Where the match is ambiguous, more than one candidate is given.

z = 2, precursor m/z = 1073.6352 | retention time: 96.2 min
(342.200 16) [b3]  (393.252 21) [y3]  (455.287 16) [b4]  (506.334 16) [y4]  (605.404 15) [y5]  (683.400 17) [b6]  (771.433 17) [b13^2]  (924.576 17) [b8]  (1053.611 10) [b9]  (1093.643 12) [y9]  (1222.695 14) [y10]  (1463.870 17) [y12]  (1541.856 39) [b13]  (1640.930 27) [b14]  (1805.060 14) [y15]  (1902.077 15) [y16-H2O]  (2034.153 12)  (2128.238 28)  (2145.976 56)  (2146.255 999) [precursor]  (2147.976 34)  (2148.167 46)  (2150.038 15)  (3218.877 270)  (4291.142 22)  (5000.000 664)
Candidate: LIDLLDKLEFNQVVIFVK
P(correct): 60%
Alternative assignments: LLDLLDKLEFNQVVIFVK (30%)
Mass alone cannot separate the I and L versions.
Observed mass: 2145.256 Da

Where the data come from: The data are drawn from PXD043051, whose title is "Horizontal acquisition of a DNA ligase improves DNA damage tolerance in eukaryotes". This sample is of Adineta vaga origin. The sample: material: whole animal soluble protein extract. Proteins were proteolysed with trypsin. The instrument used was timsTOF Pro.